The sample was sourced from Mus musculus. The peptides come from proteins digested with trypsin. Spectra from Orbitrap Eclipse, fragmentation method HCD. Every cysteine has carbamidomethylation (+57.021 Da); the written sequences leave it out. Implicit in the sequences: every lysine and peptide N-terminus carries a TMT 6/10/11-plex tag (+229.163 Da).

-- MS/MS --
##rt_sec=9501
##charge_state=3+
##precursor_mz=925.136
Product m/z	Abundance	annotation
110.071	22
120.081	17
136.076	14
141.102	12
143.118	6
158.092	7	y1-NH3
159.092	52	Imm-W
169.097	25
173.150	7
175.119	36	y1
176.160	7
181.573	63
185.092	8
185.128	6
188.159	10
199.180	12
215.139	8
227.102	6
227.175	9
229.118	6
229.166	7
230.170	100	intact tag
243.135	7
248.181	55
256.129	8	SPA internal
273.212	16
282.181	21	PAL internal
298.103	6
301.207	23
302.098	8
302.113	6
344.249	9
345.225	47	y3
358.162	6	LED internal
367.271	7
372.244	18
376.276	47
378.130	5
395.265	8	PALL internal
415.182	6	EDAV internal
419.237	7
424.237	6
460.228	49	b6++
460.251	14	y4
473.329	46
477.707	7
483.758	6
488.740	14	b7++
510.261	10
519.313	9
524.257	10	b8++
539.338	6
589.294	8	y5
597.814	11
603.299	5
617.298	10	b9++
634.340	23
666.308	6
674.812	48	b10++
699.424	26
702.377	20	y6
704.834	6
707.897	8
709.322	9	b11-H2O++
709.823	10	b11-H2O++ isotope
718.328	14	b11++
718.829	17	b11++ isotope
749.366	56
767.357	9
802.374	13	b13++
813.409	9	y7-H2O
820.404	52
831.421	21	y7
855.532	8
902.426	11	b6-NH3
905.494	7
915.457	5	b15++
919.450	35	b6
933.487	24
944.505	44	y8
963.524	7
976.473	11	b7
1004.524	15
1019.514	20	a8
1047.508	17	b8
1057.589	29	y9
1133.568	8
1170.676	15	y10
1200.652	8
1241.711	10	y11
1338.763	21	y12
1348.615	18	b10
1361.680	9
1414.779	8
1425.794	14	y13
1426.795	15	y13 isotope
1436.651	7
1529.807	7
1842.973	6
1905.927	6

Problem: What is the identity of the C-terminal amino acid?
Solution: Arginine (R).

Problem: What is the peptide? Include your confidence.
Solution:
1. RDTMADGAWDSPALLLELEDAVR (firm)

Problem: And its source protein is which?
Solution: Neuronal pentraxin receptor (Nptxr, Q99J85), residues 171 to 193.